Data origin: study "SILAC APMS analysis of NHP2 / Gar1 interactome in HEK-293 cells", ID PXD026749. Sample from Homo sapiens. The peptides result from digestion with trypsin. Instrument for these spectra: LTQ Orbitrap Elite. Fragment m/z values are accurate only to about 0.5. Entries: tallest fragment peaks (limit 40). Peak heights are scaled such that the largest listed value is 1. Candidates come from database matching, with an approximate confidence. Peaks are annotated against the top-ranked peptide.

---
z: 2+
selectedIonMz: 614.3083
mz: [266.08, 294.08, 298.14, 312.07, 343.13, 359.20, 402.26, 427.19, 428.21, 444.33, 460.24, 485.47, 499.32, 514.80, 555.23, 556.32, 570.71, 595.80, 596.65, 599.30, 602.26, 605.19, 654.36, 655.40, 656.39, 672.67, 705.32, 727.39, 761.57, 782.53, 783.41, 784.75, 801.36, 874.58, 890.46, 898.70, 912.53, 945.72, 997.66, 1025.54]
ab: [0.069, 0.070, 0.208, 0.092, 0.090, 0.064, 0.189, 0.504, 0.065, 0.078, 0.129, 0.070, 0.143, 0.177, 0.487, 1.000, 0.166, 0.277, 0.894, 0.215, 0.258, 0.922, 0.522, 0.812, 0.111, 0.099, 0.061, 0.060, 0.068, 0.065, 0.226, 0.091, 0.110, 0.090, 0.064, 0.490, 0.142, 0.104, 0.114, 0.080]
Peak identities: y2 +LR[+10.0083] (298.14); y3 +E (427.19); y4 +E (556.32); y5 +V (655.40); y7 +DQ (898.70); y8 +V (997.66); y8 2+ (499.32); b7 (801.36); b3-H2O (312.07); b5-H2O (555.23); b6-H2O (654.36); b8-H2O (912.53); b9-H2O (1025.54); y6 or b7-H2O (783.41); precursor-H2O 2+ (605.19); y3 iso1 (428.21); y5 iso1 (656.39)
Best hit: ETVDQVEELR[+10.0083] [firm, 99%]
Mods: a heavy SILAC label on R10 | Chemical formula: C44[13C]6H84N10[15N]4O21 | Calculated monoisotopic mass: 1226.6018 Da | Error: +0.2 ppm | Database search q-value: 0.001 | Protein match: Cytoplasmic dynein 1 heavy chain 1 (DYNC1H1, Q14204) | Protein positions: 3210-3219 | Precursor neutral mass: 1226.602 Da | Residues whose order the peaks leave open: E1-T2, D4-Q5, L9-R10